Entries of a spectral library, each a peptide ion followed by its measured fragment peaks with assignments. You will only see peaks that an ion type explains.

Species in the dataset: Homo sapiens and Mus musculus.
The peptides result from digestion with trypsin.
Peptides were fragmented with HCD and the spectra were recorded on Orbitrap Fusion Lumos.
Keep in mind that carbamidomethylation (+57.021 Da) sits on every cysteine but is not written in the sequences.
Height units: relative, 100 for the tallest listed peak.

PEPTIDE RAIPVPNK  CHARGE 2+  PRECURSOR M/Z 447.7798
147.1128; I=9 [y1] / 184.1081; I=2 [int PN-28] / 212.1030; I=12 [int PN] / 219.6448; I=2 [b4^2] / 243.1455; I=1 [y2-18] /
244.1293; I=4 [y2-17] / 261.1559; I=8 [y2] / 313.2347; I=3 [a3] / 340.1979; I=5 [y3-18] / 341.1819; I=14 [y3-17] /
341.2295; I=16 [b3] / 358.2086; I=42 [y3] / 438.2825; I=3 [b4] / 439.2664; I=5 [prec-17^2] / 509.3558; I=53 [a5] /
520.3237; I=3 [b5-17] / 537.3505; I=100 [b5] / 554.3292; I=2 [y5] / 720.4509; I=5 [a7] / 731.4193; I=1 [b7-17] /
748.4451; I=15 [b7]
Chance of being right: 99%

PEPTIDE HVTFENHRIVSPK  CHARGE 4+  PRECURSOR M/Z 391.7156
147.1129; I=26 [y1] / 209.1398; I=81 [a2] / 226.1551; I=20 [y2-18] / 237.1348; I=100 [b2] / 244.1658; I=63 [y2] /
279.5087; I=8 [y7^3] / 320.1719; I=13 [b3-18] / 331.1980; I=31 [y3] / 338.1825; I=57 [b3] / 341.1704; I=14 [b8^3] /
350.2295; I=11 [y6^2] / 378.8651; I=10 [b9^3] / 387.4603; I=10 [prec-17^4] / 387.7100; I=13 [prec-17^4 iso1] / 418.7589; I=28 [y7^2] /
440.8986; I=10 [b11^3] / 441.2311; I=16 [b11^3 iso1] / 467.2401; I=20 [b4-18] / 475.7804; I=28 [y8^2] / 485.2510; I=25 [b4] /
502.7393; I=9 [b8-17^2] / 511.2521; I=27 [b8^2] / 531.2960; I=12 [y9-18^2] / 531.7925; I=17 [y9-17^2] / 540.3022; I=20 [y9^2] /
567.7947; I=11 [b9^2] / 613.8353; I=11 [y10^2] / 614.2926; I=13 [b5] / 617.3284; I=7 [b10^2] / 651.8379; I=8 [b11-18^2] /
664.3596; I=11 [y11^2]
Chance of being right: 99%